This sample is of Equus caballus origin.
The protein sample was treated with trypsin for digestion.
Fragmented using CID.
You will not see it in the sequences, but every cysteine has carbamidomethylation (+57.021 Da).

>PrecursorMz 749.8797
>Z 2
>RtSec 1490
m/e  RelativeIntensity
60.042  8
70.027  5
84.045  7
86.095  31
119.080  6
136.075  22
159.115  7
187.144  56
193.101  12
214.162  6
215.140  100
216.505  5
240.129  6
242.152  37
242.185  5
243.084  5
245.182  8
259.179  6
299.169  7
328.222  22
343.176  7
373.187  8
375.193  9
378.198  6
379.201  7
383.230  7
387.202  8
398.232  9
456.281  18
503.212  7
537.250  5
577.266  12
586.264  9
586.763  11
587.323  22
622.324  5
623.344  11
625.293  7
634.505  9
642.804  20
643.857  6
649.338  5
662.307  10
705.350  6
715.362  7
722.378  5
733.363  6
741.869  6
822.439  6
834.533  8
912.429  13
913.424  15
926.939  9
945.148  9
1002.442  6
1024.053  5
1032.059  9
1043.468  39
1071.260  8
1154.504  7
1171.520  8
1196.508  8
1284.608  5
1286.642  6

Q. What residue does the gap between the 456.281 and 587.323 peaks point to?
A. Difference 131.042, in line with methionine (M) (residue mass 131.040).

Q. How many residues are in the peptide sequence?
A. The peptide has 13 residues.

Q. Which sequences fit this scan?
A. TLLQMYPAAMMTK
Confidence: 99%

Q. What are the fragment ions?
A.
Imm-Q-17: 84.045
Imm-L/I: 86.095
Imm-Y: 136.075
a2: 187.144
b2: 215.140
internal LQ: 242.152
b3: 328.222
internal LQM: 373.187
y7(2+): 375.193
y3: 379.201
b4: 456.281
y10-18(2+): 577.266
y10(2+): 586.264
y10(2+)+i: 586.763
b5: 587.323
y11(2+): 642.804
b6-17: 733.363
y8: 912.429
y8+i: 913.424
y9: 1043.468
y10-17: 1154.504
y10: 1171.520
y11: 1284.608

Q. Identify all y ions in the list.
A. y3, y7, y8, y9, y10 and y11.

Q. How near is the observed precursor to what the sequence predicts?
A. Computed m/z 749.8770, giving +3.7 ppm error.